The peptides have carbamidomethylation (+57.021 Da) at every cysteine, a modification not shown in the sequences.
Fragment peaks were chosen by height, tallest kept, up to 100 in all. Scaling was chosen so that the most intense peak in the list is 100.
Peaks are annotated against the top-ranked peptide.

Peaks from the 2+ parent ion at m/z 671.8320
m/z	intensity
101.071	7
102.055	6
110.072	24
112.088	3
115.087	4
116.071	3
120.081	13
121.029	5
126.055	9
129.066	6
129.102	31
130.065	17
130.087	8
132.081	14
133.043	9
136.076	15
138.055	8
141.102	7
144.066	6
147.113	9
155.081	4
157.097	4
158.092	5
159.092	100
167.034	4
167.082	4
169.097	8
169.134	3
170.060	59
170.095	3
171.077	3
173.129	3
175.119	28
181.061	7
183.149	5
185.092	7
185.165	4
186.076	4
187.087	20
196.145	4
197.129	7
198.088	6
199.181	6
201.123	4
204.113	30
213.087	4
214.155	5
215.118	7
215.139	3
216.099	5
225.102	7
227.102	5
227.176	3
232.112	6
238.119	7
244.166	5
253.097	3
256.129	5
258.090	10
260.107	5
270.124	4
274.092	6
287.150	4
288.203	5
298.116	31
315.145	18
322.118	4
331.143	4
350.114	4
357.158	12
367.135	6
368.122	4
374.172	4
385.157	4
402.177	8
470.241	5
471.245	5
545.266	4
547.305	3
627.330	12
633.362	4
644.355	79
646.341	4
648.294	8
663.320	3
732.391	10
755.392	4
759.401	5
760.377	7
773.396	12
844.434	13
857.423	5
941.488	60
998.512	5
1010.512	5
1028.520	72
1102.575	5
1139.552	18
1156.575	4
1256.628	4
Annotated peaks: 175.12 y(1) +R, 288.20 y(2) +L, 547.31 y(4) +CV, 644.36 y(5) +P, 773.40 y(6) +E, 844.43 y(7) +A, 941.49 y(8) +P, 471.25 y(8)²⁺, 1028.52 y(9) +S, 1156.58 y(10) +Q, 315.15 b(2) +WQ, 402.18 b(3) +S, 158.09 y(1)-NH3, 627.33 y(5)-NH3, 755.39 y(6)-H2O, 1010.51 y(9)-H2O, 1139.55 y(10)-NH3, 298.12 b(2)-NH3, 287.15 a(2), 663.32 prec-NH3²⁺, 141.10 int PA-CO, 157.10 int SP-CO, 167.08 int SP-H2O, 169.10 int PA, 185.09 int SP, 198.09 int QS-H2O, 216.10 int QS, 227.10 int EP, 232.11 int CV-CO, 238.12 int SPA-H2O, 256.13 int SPA, 258.09 int PC, 260.11 int CV, 357.16 int PCV, 470.24 int PCVL, 101.07 immonium Q, 102.06 immonium E, 112.09 immonium R-NH3, 133.04 immonium C(cam), 159.09 immonium W
Call: WQSPAEPCVLR
Estimated confidence: 99%
PTMs: only the fixed ones | Chemical formula: C59H91N17O17S | Theoretical neutral mass: 1341.6500 Da | Mass error: -0.4 ppm | Matched intensity: 56% | Backbone bonds with an ion: 9 of 10 | Protein match: BMP-binding endothelial regulator protein (BMPER, Q8N8U9) | Residues: 121-131 | Observed mass: 1341.649 Da

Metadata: The sample was sourced from Homo sapiens. Supernatant proteins of IL-1beta-stimulated fibroblasts digested for bottom-up data-dependent LC-MS/MS on a Q Exactive Orbitrap; MaxQuant label-free quantification. Conditions of this sample: material: cell culture supernatant; extract: secreted protein fraction; treatment: interleukin 1-beta; method: data-dependent LC-MS/MS, Q Exactive, label-free. Proteolysis was carried out with trypsin. Fragmented using HCD.